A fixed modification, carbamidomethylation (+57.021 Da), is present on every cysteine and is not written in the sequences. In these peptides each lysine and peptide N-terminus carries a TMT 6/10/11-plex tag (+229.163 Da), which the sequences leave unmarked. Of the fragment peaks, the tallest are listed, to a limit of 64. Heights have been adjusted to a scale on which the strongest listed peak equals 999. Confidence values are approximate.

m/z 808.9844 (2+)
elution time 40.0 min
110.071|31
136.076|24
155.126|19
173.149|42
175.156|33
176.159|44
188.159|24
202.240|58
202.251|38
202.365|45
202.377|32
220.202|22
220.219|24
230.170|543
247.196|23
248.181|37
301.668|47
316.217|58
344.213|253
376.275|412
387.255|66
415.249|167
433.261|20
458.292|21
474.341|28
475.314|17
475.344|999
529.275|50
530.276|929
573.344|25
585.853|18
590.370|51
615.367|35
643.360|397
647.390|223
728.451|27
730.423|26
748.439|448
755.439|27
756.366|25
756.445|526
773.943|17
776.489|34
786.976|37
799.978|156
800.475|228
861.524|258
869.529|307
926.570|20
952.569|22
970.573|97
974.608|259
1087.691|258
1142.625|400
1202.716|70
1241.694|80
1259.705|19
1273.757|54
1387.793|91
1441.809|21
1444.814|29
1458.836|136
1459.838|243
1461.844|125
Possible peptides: {"NADILITGDVK": "near certain"}
Calculated monoisotopic mass: 1615.9551 Da
Cleavages seen: 10 of 10
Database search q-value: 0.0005
From protein: GTP cyclohydrolase 1 type 2 homolog (DQK91_07105, A0A6P1ZIW4)
Location: 277-287
Protein's organism: Oceanidesulfovibrio marinus
Observed mass: 1615.954 Da
Order not fixed by the main ion series: none
What each peak is: {"475.344": "y2", "530.276": "b3", "230.170": "whole tag", "756.445": "b5", "748.439": "y5", "376.275": "y1", "1142.625": "b9", "643.360": "b4", "869.529": "b6", "974.608": "y7", "1087.691": "y8", "861.524": "y6", "344.213": "b1", "800.475": "p-17(2+)", "647.390": "y4", "415.249": "b2", "799.978": "p-18(2+)", "970.573": "b7", "1241.694": "b10", "1202.716": "y9", "387.255": "a2", "316.217": "a1", "1273.757": "y10", "590.370": "y3", "615.367": "a4", "728.451": "a5", "730.423": "y5-18", "573.344": "y3-17", "952.569": "b7-18"}

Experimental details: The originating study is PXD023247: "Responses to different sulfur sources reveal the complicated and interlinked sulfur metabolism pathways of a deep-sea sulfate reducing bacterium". Sampled organism(s): Oceanidesulfovibrio marinus. The sample: run type: fraction series; strain: CS1; material: cells. The protein sample was treated with trypsin for digestion. Acquired on Q Exactive Plus with HCD.